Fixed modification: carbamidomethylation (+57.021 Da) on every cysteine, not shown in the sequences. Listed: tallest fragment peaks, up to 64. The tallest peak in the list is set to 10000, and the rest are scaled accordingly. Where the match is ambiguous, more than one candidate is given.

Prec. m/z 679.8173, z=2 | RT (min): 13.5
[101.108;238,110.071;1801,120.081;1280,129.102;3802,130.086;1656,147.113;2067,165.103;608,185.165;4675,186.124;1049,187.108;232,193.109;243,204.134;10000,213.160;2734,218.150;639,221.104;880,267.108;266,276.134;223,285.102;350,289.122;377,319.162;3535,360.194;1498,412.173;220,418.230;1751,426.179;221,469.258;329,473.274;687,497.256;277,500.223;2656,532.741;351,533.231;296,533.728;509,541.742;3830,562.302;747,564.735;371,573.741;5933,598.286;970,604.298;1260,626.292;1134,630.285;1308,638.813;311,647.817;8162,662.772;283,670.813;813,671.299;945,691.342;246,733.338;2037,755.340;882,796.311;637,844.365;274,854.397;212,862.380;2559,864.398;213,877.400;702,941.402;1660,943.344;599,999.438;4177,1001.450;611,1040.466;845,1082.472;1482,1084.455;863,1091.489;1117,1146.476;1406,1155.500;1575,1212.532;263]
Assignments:
K immonium	101.11
H immonium	110.07
y1-H2O	129.10
y1-NH3	130.09
y1	147.11
a2	185.17
y2-H2O	186.12
y2-NH3	187.11
y2	204.13
b2	213.16
internal HE	267.11
internal M(ox)H	285.10
y3	319.16
b3	360.19
y4	418.23
a4	469.26
b4	497.26
y9 2+	500.22
y10-CH4SO 2+	541.74
b5-CH4SO	562.30
y10-H2O 2+	564.74
y10 2+	573.74
y11-CH4SO 2+	598.29
y6	604.30
b5	626.29
y11 2+	630.29
precursor-CH4SO 2+	647.82
precursor-H2O 2+	670.81
precursor-NH3 2+	671.30
b6-CH4SO	691.34
y7	733.34
b6	755.34
y8-H2O	844.37
y8	862.38
b8-CH4SO	877.40
b8	941.40
y9	999.44
b9	1040.47
y10-CH4SO	1082.47
y10	1146.48
b10	1155.50
b11	1212.53
First choice: VIM(ox)HEEGEVDGK
Reliability: 99%
PTMs: oxidation on M3; Formula: C56H91N15O22S; Share of listed intensity explained: 88%; Cleavages seen: 10 of 11; Protein: Vinculin (VCL, P18206); Location: 24-35; Neutral mass: 1357.620 Da; Stretches of unproven order: G7-E8

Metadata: The sample under study is from Homo sapiens. Sample details: material: peripheral blood mononuclear cell nuclear extract; treatment: none (nuclear proteome); extract: nuclear extract, FASP digest; method: label-free, SAX fractionation; fraction: SAX pH 6. The method of fragmentation was HCD.